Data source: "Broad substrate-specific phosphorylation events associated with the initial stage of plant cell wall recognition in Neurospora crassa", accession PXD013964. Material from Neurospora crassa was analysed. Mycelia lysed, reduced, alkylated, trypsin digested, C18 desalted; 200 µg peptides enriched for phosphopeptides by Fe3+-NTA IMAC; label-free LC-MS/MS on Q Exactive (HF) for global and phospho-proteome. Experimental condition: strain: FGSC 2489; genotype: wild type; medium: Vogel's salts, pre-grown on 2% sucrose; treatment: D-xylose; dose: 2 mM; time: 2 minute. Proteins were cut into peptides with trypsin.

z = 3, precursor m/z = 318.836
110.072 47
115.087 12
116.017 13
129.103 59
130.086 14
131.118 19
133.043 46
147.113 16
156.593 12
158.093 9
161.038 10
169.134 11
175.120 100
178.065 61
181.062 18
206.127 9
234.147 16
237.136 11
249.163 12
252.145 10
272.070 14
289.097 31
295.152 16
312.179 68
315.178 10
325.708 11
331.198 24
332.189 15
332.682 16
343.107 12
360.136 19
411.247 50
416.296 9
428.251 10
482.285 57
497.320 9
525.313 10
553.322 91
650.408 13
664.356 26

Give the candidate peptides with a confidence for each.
{"IC(+57.02)QAAVHR": "99%"}

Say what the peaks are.
- 110.072: H immonium
- 133.043: C(cam) immonium
- 156.593: y2++
- 158.093: y1-NH3+
- 175.120: y1+
- 206.127: y3++
- 237.136: int(VH)
- 289.097: int(C(+57.02)Q)
- 295.152: y2-NH3+
- 312.179: y2+
- 332.682: y6-NH3++
- 360.136: int(C(+57.02)QA)
- 411.247: y3+
- 482.285: y4+
- 553.322: y5+
- 664.356: y6-NH3+

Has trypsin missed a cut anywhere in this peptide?
It has none.

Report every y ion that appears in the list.
y1, y2, y3, y4 and y5.

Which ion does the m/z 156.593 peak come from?
For m/z 156.593, the assignment is y2++: the last 2 residues (HR), charge 2+.

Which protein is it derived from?
NAD dependent epimerase/dehydratase (NCU00360, Q7RZK6), residues 21 to 28.